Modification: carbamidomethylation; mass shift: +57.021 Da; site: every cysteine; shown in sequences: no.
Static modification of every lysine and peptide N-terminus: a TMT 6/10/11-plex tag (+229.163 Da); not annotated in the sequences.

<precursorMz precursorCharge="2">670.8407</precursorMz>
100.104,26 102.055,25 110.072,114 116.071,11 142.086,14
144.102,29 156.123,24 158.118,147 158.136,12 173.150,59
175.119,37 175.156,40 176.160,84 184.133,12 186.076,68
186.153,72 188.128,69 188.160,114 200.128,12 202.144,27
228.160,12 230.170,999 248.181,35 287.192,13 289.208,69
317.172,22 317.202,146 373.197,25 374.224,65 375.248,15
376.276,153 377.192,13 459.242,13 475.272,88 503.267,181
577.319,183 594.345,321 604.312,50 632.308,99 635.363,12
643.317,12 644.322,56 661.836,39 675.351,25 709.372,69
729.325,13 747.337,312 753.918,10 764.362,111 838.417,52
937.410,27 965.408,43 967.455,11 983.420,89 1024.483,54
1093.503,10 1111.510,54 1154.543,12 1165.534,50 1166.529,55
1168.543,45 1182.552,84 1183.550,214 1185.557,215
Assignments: y1 (376.276), y2 (594.345), y3 (709.372), y4 (838.417), y5 (967.455), y6 (1024.483), b1 (317.202), b2 (374.224), b3 (503.267), b4 (632.308), b5 (747.337), b6 (965.408), y2-NH3 (577.319), b5-H2O (729.325), a1 (289.208), a3 (475.272), a4 (604.312), a6 (937.410), prec-H2O++ (661.836), immonium E (102.055), tag ion (230.170)
Rank 1: SGEEDW[+31.9898]K, 0.90
Calculated monoisotopic mass: 1339.6662 Da | Intensity explained: 58% | Backbone bonds with an ion: 6 of 6 | Source protein: Supervillin (Svil, Q8K4L3) | Protein positions: 1094-1100 | Residues whose order the peaks leave open: none

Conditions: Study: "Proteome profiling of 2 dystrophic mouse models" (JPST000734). Organism of origin: Mus musculus. Recorded for this sample: strain: C57BL/6 background; material: tibialis anterior muscle; health: mixed: healthy and Duchenne muscular dystrophy models; time: 16 weeks of age; multiplexed genotypes: wild type, mdx, mdx52 (3 mice each); fraction: IEF fraction 28. Protease for the digest: trypsin. Spectra from Q Exactive, fragmentation method HCD.